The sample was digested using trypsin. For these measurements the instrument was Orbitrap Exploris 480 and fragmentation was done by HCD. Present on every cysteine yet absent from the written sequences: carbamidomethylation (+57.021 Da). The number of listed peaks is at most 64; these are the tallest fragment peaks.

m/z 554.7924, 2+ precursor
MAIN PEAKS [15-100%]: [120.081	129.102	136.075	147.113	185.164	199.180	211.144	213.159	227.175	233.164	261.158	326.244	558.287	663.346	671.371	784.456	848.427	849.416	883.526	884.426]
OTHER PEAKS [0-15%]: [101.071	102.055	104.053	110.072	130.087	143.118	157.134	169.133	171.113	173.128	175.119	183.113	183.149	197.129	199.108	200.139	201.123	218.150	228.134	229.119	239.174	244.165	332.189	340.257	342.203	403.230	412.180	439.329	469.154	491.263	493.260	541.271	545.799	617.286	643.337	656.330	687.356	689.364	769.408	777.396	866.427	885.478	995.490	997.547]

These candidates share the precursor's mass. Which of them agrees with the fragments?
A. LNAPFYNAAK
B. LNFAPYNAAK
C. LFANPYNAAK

LFANPYNAAK (C). For the b and y ions, the match counts are 5 for A, 6 for B and 8 for C.

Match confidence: confident
Identified fragments: y1 147.113 | y2 218.150 | y4 403.230 | y6 663.346 | y7 777.396 | y8 848.427 | y9 995.490 | b2 261.158 | y1-H2O 129.102 | y1-NH3 130.087 | y2-H2O 200.139 | y2-NH3 201.123 | a2 233.164 | Imm-F 120.081 | Imm-Y 136.075
Looks chimeric with: LLVILPEANK [z=2] - b2 227.175 | b3 326.244 | b4 439.329 | y5 558.287 | y6 671.371 | y7 784.456 | y8 883.526